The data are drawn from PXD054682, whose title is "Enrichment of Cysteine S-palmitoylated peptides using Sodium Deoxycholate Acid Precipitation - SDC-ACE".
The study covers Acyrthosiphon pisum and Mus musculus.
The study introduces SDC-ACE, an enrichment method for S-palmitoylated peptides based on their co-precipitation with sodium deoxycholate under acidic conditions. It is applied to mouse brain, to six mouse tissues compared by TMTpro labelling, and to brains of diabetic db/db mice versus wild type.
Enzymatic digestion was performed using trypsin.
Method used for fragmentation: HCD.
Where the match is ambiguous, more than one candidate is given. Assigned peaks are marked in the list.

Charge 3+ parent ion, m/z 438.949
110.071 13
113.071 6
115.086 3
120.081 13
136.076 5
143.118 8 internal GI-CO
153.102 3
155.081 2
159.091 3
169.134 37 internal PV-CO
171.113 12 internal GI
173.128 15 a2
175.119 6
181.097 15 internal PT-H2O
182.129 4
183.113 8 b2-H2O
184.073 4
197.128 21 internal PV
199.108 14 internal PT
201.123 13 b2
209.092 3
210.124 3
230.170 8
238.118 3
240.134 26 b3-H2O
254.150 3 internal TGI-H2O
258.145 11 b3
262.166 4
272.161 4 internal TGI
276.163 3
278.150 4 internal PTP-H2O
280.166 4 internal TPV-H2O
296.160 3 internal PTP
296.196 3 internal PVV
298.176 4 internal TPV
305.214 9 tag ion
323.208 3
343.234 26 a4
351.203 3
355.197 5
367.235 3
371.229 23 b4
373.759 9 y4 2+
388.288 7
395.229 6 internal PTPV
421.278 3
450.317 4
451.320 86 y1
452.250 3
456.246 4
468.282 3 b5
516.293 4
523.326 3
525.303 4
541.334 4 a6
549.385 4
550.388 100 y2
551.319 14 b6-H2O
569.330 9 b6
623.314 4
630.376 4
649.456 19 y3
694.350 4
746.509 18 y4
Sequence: VTGIPTPVVK[+304.2071]
Posterior probability: 0.99
Modifications: a TMTpro tag on K10; Share of listed intensity explained: 78%; Backbone bonds with an ion: 8 of 9; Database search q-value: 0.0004; From protein: Titin (Ttn, A2ASS6); Species: Mus musculus; Measured neutral mass: 1313.825 Da